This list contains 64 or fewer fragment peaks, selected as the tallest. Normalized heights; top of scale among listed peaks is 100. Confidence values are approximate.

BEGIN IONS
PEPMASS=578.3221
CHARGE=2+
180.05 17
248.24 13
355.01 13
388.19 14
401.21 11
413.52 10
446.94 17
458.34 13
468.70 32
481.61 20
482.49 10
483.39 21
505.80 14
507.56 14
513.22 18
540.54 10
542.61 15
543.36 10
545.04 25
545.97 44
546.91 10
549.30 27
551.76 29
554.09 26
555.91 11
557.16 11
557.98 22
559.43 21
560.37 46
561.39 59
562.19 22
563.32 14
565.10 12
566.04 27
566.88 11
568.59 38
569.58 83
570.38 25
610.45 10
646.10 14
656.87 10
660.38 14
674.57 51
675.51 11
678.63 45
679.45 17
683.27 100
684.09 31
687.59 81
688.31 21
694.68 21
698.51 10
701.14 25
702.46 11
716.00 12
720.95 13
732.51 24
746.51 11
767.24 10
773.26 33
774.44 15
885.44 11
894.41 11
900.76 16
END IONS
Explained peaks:
569.58 → precursor-18^2
674.57 → y6
773.26 → y7
545.04 → y5
774.44 → y7 13C
458.34 → y4
675.51 → y6 13C
401.21 → y3
698.51 → b7
ID: VGLIVESGEPR (90%)
PTMs: none
Formula: C50H86N14O17
Error: +0.1 ppm
Intensity explained: 17%
Cleavages seen: 5 of 10
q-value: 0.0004
Neutral mass: 1154.630 Da
Order taken from the database: V1-I4, E9-R11

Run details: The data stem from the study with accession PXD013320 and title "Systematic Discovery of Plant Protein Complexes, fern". The sample material stems from Ceratopteris richardii. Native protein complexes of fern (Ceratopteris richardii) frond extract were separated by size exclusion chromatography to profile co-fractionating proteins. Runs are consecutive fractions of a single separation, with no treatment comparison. Sample conditions: run type: fraction series; material: frond extract; extract: native extract, size exclusion chromatography. The proteins were cleaved with trypsin. The experiment used Orbitrap Fusion as its mass spectrometer. Fragment masses are of low resolution, good to about 0.5 m/z.